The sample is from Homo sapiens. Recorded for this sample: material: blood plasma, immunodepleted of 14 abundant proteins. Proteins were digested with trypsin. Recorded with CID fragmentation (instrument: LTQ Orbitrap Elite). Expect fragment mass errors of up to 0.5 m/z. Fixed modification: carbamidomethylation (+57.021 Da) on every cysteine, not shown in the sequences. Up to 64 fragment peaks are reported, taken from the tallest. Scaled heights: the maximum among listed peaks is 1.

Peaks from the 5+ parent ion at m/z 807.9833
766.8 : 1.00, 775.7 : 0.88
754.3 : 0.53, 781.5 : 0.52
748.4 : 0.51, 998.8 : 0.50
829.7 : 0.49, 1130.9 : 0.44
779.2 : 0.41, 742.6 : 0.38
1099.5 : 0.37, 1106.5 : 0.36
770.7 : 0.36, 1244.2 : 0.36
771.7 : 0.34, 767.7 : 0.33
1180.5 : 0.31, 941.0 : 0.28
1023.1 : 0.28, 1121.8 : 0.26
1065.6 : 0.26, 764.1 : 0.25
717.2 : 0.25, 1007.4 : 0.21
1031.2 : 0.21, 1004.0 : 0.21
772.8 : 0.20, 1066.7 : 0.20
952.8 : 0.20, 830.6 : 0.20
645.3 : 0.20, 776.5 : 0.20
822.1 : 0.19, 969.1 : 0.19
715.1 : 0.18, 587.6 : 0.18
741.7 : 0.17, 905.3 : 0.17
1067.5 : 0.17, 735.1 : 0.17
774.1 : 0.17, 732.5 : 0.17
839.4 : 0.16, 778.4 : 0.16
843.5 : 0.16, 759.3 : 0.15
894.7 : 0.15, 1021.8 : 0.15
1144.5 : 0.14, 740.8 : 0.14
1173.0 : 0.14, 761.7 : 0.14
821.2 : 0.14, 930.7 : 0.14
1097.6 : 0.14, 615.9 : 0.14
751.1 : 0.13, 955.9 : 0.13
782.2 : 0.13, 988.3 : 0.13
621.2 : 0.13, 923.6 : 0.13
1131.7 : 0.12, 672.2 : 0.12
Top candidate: SLPMDHPDSSQHGPPFEGQSQVQPPPSQEATPLQQEK
Confidence: 0.90
Modified residues: none; Mass error: +2.4 ppm; Share of listed intensity explained: 29%; Bond coverage: 9 of 36; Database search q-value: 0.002; Precursor neutral mass: 4034.880 Da
What each peak is: 645.3 [y(5)], 742.6 [y(6)], 754.3 [b(21)^3], 775.7 [y(14)^2], 778.4 [b(7)], 829.7 [b(23)^3], 843.5 [y(7)], 998.8 [b(28)^3], 1023.1 [b(19)^2], 1130.9 [b(21)^2], 1180.5 [b(22)^2], 1244.2 [b(23)^2]